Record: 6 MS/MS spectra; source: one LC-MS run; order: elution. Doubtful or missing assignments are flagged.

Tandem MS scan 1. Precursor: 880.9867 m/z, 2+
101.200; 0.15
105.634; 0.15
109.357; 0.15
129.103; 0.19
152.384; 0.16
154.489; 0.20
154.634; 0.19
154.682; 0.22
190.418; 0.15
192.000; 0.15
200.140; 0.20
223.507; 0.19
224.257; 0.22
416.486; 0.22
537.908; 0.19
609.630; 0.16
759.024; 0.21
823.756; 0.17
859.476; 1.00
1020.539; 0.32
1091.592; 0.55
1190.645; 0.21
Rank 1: AKLEEVAGK(carb)YNLQVR
Chance of being right: 0.30
Also possible: n/a
Ions assigned:
y(9)	1091.592
y(8)	1020.539
y(10)	1190.645
b(2)	200.140

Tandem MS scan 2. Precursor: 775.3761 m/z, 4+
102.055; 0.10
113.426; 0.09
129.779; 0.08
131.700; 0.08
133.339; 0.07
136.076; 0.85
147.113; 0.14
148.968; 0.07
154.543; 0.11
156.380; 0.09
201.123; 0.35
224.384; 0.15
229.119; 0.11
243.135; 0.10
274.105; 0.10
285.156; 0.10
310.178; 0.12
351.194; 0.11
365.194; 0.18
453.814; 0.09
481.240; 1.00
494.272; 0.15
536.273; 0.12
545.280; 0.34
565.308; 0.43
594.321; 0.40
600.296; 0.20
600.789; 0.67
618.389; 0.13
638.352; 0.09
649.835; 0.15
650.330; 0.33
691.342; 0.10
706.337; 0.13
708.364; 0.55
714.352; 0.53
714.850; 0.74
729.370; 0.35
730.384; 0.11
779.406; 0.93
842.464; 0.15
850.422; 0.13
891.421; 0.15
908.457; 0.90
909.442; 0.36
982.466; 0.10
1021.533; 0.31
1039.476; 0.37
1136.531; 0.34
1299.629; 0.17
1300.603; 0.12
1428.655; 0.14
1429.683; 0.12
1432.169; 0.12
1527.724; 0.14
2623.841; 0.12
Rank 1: VHQHNILNDQVEVGN(deam)TYDIEANIGNYK
Chance of being right: 0.80
Also possible: VHQHNILNDQ(deam)VEVGNTYDIEANIGNYK - 0.10; VHQHNILN(deam)DQVEVGNTYDIEANIGNYK - 0.05
Too few site-determining ions to place the modification firmly.
Ions assigned, assuming the first:
y(4)	481.240
y(7)	779.406
y(8)	908.457
Y immonium	136.076
b(12)++ 13C	714.850
y(6)	708.364
b(12)++	714.352
y(5)	594.321
b(18)++	1039.476
internal VE-CO	201.123
b(6)	729.370
y(9)	1021.533
b(10)++	600.296
b(3)	365.194
y(11)	1299.629
y(8)-NH3	891.421
b(7)	842.464
b(11)++	649.835
y(1)	147.113
b(23)-H2O++	1300.603
b(9)++	536.273
y(2)	310.178
internal VE	229.119
internal IE	243.135
y(6)-NH3	691.342
E immonium	102.055
internal GN(deam)T	274.105
internal NIG	285.156

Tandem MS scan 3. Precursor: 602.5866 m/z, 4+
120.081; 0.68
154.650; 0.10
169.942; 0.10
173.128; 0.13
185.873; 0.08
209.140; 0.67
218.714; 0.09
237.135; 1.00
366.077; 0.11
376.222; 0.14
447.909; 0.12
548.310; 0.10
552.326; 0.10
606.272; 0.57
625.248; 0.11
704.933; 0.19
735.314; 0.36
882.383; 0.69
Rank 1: HVPTLAVLKPGIVTVFEN(deam)DGTAK
Chance of being right: 0.85
Also possible: n/a
Ions assigned:
b(2)	237.135
y(8)	882.383
F immonium	120.081
a(2)	209.140
y(6)	606.272
y(7)	735.314
b(14)-H2O++	704.933
y(4)	376.222

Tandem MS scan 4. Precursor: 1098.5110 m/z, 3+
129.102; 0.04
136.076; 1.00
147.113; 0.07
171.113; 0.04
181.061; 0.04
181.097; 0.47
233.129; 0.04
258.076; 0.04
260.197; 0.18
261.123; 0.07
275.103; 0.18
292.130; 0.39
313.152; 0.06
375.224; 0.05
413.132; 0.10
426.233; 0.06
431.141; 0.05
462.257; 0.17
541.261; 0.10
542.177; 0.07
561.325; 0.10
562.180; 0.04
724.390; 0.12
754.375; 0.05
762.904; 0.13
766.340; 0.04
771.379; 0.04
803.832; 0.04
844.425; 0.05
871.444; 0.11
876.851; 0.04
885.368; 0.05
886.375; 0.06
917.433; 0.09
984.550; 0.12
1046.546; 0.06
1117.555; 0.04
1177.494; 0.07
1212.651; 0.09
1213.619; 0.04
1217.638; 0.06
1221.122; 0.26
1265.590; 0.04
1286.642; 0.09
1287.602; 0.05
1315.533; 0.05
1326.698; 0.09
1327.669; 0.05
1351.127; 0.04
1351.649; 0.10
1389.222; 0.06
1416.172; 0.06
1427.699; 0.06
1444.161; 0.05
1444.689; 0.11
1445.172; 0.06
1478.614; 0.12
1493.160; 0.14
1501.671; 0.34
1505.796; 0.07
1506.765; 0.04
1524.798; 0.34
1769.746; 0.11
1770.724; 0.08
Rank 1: unassigned

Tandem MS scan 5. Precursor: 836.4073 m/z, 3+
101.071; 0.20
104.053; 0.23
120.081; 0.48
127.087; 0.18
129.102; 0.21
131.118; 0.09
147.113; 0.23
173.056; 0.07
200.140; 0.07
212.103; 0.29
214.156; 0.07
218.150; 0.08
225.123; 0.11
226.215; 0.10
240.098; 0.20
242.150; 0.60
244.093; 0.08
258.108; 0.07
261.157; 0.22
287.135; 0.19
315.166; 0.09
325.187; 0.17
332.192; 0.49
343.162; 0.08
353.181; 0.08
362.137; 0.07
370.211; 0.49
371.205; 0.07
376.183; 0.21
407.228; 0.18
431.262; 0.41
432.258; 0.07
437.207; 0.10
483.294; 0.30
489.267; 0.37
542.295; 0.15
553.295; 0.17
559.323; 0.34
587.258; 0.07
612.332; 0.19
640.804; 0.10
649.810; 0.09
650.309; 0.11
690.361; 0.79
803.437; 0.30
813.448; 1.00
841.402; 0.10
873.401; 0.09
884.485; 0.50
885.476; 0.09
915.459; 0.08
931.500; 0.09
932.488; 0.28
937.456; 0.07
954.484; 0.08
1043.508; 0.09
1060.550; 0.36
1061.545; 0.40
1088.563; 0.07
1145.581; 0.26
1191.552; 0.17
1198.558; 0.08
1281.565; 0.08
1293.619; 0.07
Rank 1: IQQIENDLDQTM(ox)EQLMQVNAK with an M+2 precursor
Chance of being right: 0.98
Also possible: n/a
Ions assigned:
y(6)	690.361
b(2)	242.150
b(3)	370.211
y(3)	332.192
y(4)	431.262
y(9) 13C	1061.545
y(9)	1060.550
y(5)	559.323
b(4)	483.294
y(7)	803.437
M immonium	104.053
y(1)	147.113
y(1)-H2O	129.102
internal EQ-H2O	240.098
Q immonium	101.071
b(5)	612.332
y(5)-NH3	542.295
b(2)-NH3	225.123
b(7)	841.402
y(8)	931.500
y(9)-NH3	1043.508
y(3)-NH3	315.166
b(3)-NH3	353.181
y(2)	218.150
internal NDL	343.162
b(8)	954.484
internal EN	244.093
a(2)	214.156
y(2)-H2O	200.140
internal EQ	258.108
b(8)-NH3	937.456

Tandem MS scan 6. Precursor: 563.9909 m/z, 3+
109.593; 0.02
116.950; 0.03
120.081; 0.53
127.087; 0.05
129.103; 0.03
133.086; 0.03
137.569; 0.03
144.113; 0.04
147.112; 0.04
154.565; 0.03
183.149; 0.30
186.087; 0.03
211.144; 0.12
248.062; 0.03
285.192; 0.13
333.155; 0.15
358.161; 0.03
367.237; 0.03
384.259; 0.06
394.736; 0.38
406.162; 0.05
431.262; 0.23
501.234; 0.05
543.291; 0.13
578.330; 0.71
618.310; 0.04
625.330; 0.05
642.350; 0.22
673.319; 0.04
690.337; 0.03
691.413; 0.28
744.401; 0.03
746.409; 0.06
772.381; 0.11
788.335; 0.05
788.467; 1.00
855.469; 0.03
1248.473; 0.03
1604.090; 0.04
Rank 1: LK(carb)VEEFLPIFGQVK
Chance of being right: 0.80
Also possible: (carb)-LKVEEFLPIFGQVK - 0.10
Too few site-determining ions to place the modification firmly.
Ions assigned, assuming the first:
y(7)	788.467
y(5)	578.330
F immonium	120.081
y(7)++	394.736
internal LP-CO	183.149
y(6)	691.413
y(4)	431.262
b(5)	642.350
internal FGQ	333.155
b(2)	285.192
internal PIFGQ	543.291
internal LP	211.144
b(6)-NH3	772.381
b(3)	384.259
internal EEF	406.162
y(1)	147.112
b(3)-NH3	367.237
internal VEE	358.161
internal GQ	186.087
y(1)-H2O	129.103

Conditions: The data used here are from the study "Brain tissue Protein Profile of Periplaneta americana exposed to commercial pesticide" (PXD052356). Biological source: Periplaneta americana. Enzyme: trypsin. Acquisition: HCD on Q Exactive.